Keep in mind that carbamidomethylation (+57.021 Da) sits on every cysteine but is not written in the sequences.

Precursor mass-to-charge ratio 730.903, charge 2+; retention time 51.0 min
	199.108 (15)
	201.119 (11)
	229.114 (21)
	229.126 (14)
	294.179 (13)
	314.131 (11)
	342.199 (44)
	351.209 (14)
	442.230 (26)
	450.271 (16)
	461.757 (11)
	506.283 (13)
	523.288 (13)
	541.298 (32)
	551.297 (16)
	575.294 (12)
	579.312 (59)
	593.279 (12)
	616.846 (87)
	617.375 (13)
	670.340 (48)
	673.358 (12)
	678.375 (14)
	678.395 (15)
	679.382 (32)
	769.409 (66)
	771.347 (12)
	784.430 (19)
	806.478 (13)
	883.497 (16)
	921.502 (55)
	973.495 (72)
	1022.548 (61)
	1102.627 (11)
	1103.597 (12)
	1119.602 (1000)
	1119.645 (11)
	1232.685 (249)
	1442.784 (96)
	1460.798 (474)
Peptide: EVIPTDKVEVGFK
Conf.: very high
Competing matches: none close
Modified residues: none
Formula: C67H109N15O21
Share of listed intensity explained: 83%
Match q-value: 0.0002
Explained peaks: y2 = 294.179 | y3 = 351.209 | y4 = 450.271 | y5 = 579.312 | y6 = 678.375 | y7 = 806.478 | y8 = 921.502 | y9 = 1022.548 | y10 = 1119.602 | y11 = 1232.685 | y11²⁺ = 616.846 | b2 = 229.114 | b3 = 342.199 | y10-H2O²⁺ = 551.297 | precursor = 1460.798 | int. PT = 199.108 | int. PTD = 314.131 | int. PTDK = 442.230 | int. PTDKV = 541.298 | int. PTDKVE = 670.340

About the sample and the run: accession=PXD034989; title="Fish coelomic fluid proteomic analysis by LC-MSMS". The enzyme used for digestion was trypsin. The experiment used timsTOF Pro as its mass spectrometer.